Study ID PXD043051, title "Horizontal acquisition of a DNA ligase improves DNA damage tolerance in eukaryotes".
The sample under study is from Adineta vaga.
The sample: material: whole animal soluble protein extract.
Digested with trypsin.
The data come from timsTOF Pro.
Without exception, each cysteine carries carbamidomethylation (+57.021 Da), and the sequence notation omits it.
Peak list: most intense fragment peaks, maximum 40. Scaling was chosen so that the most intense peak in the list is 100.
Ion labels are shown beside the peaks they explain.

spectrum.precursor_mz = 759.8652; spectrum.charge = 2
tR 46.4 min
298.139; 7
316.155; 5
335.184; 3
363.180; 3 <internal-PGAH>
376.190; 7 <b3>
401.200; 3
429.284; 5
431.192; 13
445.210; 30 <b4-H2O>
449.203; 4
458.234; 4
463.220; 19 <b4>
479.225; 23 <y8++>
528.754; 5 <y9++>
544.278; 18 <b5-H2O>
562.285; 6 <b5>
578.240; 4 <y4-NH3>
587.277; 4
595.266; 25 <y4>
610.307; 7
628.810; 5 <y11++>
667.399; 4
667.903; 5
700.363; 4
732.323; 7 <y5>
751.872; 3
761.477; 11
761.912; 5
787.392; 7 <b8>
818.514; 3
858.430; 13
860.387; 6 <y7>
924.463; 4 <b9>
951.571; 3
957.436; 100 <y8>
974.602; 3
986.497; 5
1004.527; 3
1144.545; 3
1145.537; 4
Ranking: {"FDISVPGAHPCYR": 0.99}
Modified residues: only the fixed ones | Monoisotopic mass: 1517.7085 Da | Precursor mass error: +4.8 ppm | Explained intensity: 69% | Cleavages seen: 7 of 12 | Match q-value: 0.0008 | Neutral mass: 1517.716 Da | Order taken from the database: F1-D2, G7-A8, P10-R13